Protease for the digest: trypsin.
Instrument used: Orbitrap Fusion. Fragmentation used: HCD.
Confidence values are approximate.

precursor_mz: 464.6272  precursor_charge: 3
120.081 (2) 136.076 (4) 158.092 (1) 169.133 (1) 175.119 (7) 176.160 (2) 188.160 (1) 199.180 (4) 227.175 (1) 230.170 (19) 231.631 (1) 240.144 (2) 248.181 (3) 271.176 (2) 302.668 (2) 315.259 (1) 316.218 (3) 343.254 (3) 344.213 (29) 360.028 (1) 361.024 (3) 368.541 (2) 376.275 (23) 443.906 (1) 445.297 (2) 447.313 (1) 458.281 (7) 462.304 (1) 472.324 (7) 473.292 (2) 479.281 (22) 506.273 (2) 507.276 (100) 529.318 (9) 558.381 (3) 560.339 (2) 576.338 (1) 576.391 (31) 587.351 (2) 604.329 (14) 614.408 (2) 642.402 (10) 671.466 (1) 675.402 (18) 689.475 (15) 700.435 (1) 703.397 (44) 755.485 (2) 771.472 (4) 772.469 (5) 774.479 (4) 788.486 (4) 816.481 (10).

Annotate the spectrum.
136.076: imm Y, 199.180: int(LL-CO), 227.175: int(LL), 230.170: intact tag, 316.218: a1, 344.213: b1, 376.275: y1, 445.297: y2-H2O, 479.281: a2, 507.276: b2, 558.381: y3-H2O, 576.338: a3, 576.391: y3, 604.329: b3, 671.466: y4-H2O, 675.402: a4, 689.475: y4, 703.397: b4, 788.486: a5, 816.481: b5

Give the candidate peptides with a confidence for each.
(+229.16)-NYPVLLSK(+229.16)
Match confidence: near certain, 98%

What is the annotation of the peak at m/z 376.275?
Ion y1 is the peak at m/z 376.275: the last residue (K), charge 1+.

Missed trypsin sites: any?
It has none.

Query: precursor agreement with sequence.
The theoretical m/z is 464.6269, which gives an error of +0.6 ppm.